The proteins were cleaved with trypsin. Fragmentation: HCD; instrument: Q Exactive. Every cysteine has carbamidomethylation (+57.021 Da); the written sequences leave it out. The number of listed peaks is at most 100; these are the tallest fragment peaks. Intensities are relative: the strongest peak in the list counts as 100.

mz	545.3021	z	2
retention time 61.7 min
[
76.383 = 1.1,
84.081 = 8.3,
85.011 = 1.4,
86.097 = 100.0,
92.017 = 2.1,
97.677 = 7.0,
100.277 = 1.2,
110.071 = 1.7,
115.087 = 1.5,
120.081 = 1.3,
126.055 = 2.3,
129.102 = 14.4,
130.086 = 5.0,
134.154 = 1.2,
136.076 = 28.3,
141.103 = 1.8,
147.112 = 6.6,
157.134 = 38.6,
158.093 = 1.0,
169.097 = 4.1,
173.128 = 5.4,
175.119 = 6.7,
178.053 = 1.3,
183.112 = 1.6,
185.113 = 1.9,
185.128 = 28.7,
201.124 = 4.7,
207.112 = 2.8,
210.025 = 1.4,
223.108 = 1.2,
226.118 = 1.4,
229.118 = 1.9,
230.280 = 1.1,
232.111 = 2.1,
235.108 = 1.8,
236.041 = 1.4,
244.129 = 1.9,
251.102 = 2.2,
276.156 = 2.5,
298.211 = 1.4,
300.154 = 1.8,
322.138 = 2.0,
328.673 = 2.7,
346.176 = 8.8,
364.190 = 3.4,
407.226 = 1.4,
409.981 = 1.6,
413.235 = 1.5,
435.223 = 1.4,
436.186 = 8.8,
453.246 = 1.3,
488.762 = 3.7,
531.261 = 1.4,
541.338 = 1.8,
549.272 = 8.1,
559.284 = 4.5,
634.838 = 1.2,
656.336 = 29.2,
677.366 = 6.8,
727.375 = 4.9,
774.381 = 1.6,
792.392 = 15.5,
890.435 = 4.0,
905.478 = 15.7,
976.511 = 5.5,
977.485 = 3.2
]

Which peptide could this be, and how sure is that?
LALDKLCEK (confidence 99%)

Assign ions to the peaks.
84.081	imm K-NH3
86.097	imm L/I
129.102	y1-H2O
130.086	y1-NH3
147.112	y1
157.134	a2
185.128	b2
201.124	int LD-CO
229.118	int LD
244.129	int DK
276.156	y2
298.211	b3
300.154	int ALD
413.235	b4
436.186	y3
453.246	y7^2
488.762	y8^2
531.261	y4-H2O
541.338	b5
549.272	y4
677.366	y5
774.381	y6-H2O
792.392	y6
905.478	y7
976.511	y8

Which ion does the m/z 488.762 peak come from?
mz=488.762; ion=y8^2; description=the last 8 residues (ALDKLCEK), charge 2+

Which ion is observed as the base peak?
mz=86.097; ion=imm L/I; description=the immonium ion of leucine or isoleucine

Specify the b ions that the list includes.
b2, b3, b4 and b5.

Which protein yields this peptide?
Uncharacterized protein (LtaPh_2719700, A0A640KKQ5, Leishmania tarentolae), residues 615 to 623.